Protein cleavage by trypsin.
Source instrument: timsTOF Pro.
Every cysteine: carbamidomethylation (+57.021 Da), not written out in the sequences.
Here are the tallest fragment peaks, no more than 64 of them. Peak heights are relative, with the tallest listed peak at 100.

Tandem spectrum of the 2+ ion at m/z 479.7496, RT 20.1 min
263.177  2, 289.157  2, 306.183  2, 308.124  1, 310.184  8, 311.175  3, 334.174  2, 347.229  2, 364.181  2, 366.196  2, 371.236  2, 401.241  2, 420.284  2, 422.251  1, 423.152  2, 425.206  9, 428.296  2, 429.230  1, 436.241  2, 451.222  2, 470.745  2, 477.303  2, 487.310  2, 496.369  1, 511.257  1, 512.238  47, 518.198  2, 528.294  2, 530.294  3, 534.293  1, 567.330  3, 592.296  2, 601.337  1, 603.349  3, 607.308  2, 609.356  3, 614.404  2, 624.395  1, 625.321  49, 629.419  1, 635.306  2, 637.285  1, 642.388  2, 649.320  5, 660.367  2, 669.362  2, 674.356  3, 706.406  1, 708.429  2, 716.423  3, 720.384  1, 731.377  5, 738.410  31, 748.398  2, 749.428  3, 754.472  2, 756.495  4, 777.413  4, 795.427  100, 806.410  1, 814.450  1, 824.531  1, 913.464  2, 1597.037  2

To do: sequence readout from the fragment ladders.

The precursor m/z of 479.7496 at charge 2+ translates to a neutral mass of 957.485 Da.

y series | from C-terminus | start H2O + H+ (19.018):
y 425.206: +406.188 = a gap, not read here
y 512.238: +87.032 = S
y 625.321: +113.083 = L/I
y 738.410: +113.089 = L/I
y 795.427: +57.017 = G
From the end of the y ladder to the whole peptide (MH+): 163.06 = Y

We read the b series from the N-terminus, starting from a proton (1.007):
b 334.174: +333.167 = a gap that may be F + W (this step gives no order)
b 534.293: +200.119 = a gap that may be L/I + S, or T + V (this step gives no order)
b 649.320: +115.027 = D
Gap from the last b ion to MH+ - H2O: 291.16 = a gap that may be K + Y (this step gives no order)

Together the steps give YGLLSD<291.16>, with each open stretch written as its mass. Any L could be I.

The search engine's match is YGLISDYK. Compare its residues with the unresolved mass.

291.16 = YK (calculated 291.158)
Whole peptide: calculated 957.481 Da, measured 957.485.

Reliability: 0.99
Interpreted peaks: 306.18 -> a3 | 334.17 -> b3 | 425.21 -> y3 | 470.75 -> p-H2O²⁺ | 512.24 -> y4 | 534.29 -> b5 | 607.31 -> y5-H2O | 625.32 -> y5 | 649.32 -> b6 | 720.38 -> y6-H2O | 738.41 -> y6 | 777.41 -> y7-H2O | 795.43 -> y7